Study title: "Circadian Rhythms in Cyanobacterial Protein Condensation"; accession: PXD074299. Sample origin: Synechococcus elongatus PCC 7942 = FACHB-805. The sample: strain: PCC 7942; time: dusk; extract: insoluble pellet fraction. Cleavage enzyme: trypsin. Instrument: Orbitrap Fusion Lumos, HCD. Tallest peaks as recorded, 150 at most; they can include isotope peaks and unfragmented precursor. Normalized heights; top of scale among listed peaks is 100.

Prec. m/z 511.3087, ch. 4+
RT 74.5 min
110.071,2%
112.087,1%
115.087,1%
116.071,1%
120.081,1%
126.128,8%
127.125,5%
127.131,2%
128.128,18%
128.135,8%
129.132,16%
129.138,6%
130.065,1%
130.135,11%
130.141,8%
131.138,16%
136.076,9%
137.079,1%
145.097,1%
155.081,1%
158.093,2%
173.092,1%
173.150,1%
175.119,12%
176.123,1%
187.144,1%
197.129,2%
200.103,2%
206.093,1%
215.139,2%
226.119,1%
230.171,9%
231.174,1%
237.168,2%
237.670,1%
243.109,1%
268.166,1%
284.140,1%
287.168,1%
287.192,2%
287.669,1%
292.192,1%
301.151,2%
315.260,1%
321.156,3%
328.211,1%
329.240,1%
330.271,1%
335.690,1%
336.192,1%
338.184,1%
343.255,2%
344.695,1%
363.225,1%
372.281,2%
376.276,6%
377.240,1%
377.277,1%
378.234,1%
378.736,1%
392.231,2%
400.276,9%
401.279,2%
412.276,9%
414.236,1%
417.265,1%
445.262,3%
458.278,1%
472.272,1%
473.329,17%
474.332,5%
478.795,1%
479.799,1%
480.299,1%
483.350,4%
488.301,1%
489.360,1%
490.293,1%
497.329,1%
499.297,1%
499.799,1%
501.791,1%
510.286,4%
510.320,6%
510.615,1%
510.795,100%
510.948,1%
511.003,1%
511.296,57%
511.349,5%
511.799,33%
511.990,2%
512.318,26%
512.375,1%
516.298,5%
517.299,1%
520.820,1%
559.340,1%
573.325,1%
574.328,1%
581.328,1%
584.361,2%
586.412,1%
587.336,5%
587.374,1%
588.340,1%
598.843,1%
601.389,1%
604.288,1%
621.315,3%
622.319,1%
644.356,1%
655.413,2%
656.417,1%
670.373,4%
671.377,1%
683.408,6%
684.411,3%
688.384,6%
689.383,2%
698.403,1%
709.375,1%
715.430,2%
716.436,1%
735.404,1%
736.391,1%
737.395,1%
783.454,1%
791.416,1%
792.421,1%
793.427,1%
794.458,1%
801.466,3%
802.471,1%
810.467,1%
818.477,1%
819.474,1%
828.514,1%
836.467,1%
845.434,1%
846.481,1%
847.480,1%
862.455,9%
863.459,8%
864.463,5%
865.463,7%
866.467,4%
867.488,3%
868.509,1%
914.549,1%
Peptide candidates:
1. [TMT6plex]-SGAAATLLTAQLNQPK[TMT6plex] 90%
Monoisotopic mass: 2041.1937 Da | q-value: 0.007 | Protein match: Bifunctional protein GlmU (glmU, Q31RJ9) | Residues: 122-137 | Species: Synechococcus elongatus | Order taken from the database: S1-A3, T9-A10
Fragment matches: 376.276 -> y1 +K[TMT6plex]; 473.329 -> y2 +P; 237.168 -> y2^2+; 601.389 -> y3 +Q; 715.430 -> y4 +N; 828.514 -> y5 +L; 478.795 -> y6^2+ +Q; 445.262 -> b3 +[TMT6plex]-SGA; 516.298 -> b4 +A; 587.336 -> b5 +A; 688.384 -> b6 +T; 801.466 -> b7 +L; 914.549 -> b8 +L; 584.361 -> y3-17; 698.403 -> y4-17; 670.373 -> b6-18; 783.454 -> b7-18; 417.265 -> a3; 488.301 -> a4; 559.340 -> a5; 200.103 -> int. GAA; 301.151 -> int. TAQ; 414.236 -> int. LTAQ; 230.171 -> cleaved tag; 126.128 -> tag reporter; 127.125 -> tag reporter; 127.131 -> tag reporter; 128.128 -> tag reporter; 128.135 -> tag reporter; 129.132 -> tag reporter; 129.138 -> tag reporter; 130.135 -> tag reporter; 130.141 -> tag reporter; 131.138 -> tag reporter; 231.174 -> cleaved tag iso1; 237.670 -> y2^2+ iso1; 377.277 -> y1 iso1; 474.332 -> y2 iso1; 517.299 -> b4 iso1; 588.340 -> b5 iso1; 671.377 -> b6-18 iso1; 689.383 -> b6 iso1; 716.436 -> y4 iso1; 802.471 -> b7 iso1